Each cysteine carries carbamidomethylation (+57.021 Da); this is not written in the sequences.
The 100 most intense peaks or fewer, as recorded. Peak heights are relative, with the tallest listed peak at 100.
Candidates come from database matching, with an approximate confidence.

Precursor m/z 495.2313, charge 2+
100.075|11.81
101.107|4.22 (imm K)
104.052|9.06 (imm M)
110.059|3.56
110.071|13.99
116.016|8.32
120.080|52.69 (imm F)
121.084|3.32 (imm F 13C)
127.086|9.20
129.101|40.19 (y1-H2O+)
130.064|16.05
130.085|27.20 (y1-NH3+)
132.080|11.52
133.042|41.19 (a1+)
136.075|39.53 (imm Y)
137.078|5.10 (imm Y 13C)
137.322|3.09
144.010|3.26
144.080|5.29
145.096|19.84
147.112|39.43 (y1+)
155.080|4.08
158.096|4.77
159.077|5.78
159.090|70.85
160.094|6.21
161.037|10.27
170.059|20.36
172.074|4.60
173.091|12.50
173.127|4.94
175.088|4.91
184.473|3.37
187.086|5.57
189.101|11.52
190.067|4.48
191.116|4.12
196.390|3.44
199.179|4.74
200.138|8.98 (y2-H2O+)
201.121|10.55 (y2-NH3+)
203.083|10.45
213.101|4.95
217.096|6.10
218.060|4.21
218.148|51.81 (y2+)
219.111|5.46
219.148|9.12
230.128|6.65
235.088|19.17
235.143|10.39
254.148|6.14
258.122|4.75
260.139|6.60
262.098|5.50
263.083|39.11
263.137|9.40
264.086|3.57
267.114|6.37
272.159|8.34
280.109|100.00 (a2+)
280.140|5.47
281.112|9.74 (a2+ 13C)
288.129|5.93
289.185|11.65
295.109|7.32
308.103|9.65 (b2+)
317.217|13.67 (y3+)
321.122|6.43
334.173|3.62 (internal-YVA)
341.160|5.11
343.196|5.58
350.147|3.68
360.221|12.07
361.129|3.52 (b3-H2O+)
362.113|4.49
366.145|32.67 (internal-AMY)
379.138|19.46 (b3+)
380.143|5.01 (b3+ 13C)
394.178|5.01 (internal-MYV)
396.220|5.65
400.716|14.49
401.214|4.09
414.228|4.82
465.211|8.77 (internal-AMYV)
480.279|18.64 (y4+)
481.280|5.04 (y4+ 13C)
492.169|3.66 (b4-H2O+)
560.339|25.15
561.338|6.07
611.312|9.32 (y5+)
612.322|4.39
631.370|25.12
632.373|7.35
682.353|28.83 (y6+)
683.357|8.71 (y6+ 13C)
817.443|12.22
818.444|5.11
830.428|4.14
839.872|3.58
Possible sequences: {"CFAMYVAK": 0.99}
Modified residues: only the fixed ones; Elemental formula: C45H68N10O11S2; Calculated mass: 988.4510 Da; Mass error: -3.0 ppm; Explained intensity: 49%; Bonds covered: 6 of 7; Precursor neutral mass: 988.448 Da; Residues whose order the peaks leave open: C1-F2

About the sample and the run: The peptides result from digestion with trypsin. These are HCD spectra acquired on Q Exactive.